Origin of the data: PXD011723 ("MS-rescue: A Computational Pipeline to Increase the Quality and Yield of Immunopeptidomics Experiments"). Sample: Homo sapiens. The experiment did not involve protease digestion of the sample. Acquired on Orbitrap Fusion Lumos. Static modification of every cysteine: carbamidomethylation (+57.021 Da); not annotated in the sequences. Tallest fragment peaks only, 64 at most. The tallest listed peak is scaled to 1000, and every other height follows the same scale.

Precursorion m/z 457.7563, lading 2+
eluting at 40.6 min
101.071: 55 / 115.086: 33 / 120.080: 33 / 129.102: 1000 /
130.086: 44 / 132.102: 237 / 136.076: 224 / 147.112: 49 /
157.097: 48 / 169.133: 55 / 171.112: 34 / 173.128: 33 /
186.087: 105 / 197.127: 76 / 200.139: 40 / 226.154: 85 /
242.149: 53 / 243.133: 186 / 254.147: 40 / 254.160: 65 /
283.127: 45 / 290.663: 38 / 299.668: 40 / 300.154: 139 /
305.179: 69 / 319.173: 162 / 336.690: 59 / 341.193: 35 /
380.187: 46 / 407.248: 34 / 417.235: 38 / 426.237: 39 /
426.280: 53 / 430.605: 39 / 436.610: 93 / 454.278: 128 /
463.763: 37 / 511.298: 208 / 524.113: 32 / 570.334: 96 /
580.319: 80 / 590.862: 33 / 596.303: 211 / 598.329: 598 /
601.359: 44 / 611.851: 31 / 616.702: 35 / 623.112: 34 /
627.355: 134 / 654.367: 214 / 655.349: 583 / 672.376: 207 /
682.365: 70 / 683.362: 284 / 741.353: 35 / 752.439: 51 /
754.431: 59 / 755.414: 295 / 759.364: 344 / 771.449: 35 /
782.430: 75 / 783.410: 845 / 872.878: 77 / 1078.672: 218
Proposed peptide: RPSLGSGQL 99%
Modifications: none
Elemental formula: C38H67N13O13
Calculated monoisotopic mass: 913.4981 Da
Matched intensity: 47%
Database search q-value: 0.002
Source protein: T-cell surface glycoprotein CD1c (CD1C, P29017)
Taxon: Homo sapiens
Precursor neutral mass: 913.498 Da
Order not fixed by the main ion series: R1-P2
Marked peaks: 101.071 [imm Q]; 132.102 [y1]; 242.149 [y2-H2O]; 243.133 [y2-NH3]; 254.160 [b2]; 290.663 [b6-H2O²⁺]; 299.668 [b6²⁺]; 300.154 [y3-NH3]; 319.173 [b7-H2O²⁺]; 341.193 [b3]; 426.280 [a4]; 454.278 [b4]; 511.298 [b5]; 570.334 [a6]; 580.319 [b6-H2O]; 598.329 [b6]; 627.355 [a7]; 655.349 [b7]; 755.414 [a8]; 783.410 [b8]